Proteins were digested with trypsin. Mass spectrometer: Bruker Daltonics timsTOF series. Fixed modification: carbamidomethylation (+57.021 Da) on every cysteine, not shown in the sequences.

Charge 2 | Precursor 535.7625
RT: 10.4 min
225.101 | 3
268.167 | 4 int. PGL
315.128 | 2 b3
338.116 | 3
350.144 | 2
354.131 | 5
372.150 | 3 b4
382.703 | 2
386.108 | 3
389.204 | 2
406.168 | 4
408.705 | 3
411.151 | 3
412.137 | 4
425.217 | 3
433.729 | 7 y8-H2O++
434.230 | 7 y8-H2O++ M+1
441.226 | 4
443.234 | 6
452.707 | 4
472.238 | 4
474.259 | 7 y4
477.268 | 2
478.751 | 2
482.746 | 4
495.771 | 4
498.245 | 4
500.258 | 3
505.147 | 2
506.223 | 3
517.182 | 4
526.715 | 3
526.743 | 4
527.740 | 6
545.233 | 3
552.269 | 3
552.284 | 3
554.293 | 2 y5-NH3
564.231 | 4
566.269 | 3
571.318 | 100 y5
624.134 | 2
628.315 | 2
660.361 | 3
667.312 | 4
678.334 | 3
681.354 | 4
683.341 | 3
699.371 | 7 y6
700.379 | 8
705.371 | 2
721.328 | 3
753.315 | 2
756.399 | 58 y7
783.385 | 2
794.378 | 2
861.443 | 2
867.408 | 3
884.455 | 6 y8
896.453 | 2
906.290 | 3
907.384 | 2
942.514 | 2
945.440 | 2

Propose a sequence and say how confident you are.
{"DAQGQPGLER": "very strong, 99%"}

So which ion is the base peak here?
The signal at m/z 571.318 is annotated y5: the last 5 residues (PGLER), charge 1+.